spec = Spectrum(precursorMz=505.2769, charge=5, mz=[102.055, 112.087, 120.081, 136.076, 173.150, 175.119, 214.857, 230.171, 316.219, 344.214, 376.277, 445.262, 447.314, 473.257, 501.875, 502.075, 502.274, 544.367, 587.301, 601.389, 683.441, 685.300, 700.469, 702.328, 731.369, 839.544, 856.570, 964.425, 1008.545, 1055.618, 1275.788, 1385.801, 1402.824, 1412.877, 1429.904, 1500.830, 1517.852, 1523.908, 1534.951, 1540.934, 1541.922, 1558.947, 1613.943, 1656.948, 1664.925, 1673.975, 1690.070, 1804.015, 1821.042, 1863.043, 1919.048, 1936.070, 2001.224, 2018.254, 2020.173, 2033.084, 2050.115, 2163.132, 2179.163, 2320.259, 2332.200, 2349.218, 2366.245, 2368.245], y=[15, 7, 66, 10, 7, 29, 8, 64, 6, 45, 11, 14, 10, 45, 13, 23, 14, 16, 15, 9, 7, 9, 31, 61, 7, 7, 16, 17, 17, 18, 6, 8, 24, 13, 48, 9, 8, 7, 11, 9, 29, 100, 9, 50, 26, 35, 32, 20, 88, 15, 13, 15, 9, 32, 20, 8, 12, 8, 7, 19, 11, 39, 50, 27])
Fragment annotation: 175.12 y1 | 700.47 y4 | 856.57 y5 | 1429.90 y8 | 1558.95 y9 | 1673.98 y10 | 1821.04 y11 | 1936.07 y12 | 2050.12 y13 | 2179.16 y14 | 344.21 b1 | 473.26 b2 | 587.30 b3 | 702.33 b4 | 964.43 b6 | 683.44 y4-NH3 | 839.54 y5-NH3 | 1055.62 y7-NH3 | 1412.88 y8-NH3 | 1540.93 y9-H2O | 1541.92 y9-NH3 | 1656.95 y10-NH3 | 1804.02 y11-NH3 | 1919.05 y12-NH3 | 2033.08 y13-NH3 | 685.30 b4-NH3 | 316.22 a1 | 445.26 a2 | 501.88 parent-NH3^5+ | 102.06 imm(E) | 112.09 imm(R-NH3) | 120.08 imm(F) | 230.17 tag ion | 502.08 parent-NH3^5+ isotope | 502.27 parent-NH3^5+ 2nd isotope
Match: [TMT6plex]-NENDFDEK[TMT6plex]SERPAK[TMT6plex]R
Probability correct: 0.99
PTMs: a TMT 6/10/11-plex tag on the N-terminus, a TMT 6/10/11-plex tag on K8 and a TMT 6/10/11-plex tag on K14; Molecular formula: C99[13C]12H179N28[15N]3O35; Calculated monoisotopic mass: 2521.3493 Da; Precursor error: -0.5 ppm; Bonds covered: 10 of 14; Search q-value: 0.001; Organism: Homo sapiens; Stretches of unproven order: K8-E10, P12-K14

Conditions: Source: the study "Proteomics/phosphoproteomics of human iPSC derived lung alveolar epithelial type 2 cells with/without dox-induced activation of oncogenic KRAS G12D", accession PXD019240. Material from Homo sapiens was analysed. Recorded for this sample: strain: iPSC line with NKX2-1 GFP and SFTPC tdTomato reporters; material: iPSC-derived alveolar epithelial type 2 cells; genotype: doxycycline-inducible KRAS G12D in AAVS1; extract: whole proteome; tmt mix: doxycycline vs vehicle. The digesting enzyme was trypsin. Measurements were performed with Q Exactive HF-X as the instrument. Fragments with a clear isotope pattern were recalculated as singly charged ions.